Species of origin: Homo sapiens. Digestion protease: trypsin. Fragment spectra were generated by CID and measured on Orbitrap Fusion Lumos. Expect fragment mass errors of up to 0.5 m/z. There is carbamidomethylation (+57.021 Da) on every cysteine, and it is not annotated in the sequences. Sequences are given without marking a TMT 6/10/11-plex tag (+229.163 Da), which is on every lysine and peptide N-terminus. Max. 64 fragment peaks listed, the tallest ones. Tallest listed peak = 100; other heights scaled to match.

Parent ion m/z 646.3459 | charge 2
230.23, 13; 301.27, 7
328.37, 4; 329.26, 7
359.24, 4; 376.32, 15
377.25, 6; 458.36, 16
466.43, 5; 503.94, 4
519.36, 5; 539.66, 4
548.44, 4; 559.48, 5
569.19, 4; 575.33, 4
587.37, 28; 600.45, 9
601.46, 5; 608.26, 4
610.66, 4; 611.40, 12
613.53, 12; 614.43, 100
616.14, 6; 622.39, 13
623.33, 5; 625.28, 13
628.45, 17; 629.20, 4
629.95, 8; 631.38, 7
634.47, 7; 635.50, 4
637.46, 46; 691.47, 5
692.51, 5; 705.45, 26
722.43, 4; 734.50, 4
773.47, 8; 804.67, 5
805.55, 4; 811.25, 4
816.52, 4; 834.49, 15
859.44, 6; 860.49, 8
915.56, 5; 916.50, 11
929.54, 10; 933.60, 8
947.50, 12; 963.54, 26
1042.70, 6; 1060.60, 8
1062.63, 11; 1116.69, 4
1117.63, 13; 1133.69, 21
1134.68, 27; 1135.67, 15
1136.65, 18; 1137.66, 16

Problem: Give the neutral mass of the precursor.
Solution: With 1.00728 as the proton mass, (m/z − 1.00728) × 2 = 1290.677 Da.

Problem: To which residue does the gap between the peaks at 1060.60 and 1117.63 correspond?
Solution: The residue matching the gap of 57.03 is glycine (G), residue mass 57.02.

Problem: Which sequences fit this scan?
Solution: VEEWSSLGR 0.99

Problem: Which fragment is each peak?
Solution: 301.27 a1, 329.26 b1, 458.36 b2, 519.36 y5, 559.48 a3, 587.37 b3, 637.46 prec-H2O++, 705.45 y6, 773.47 b4, 816.52 y7-H2O, 834.49 y7, 860.49 b5, 929.54 b6-H2O, 947.50 b6, 963.54 y8, 1042.70 b7-H2O, 1060.60 b7, 1117.63 b8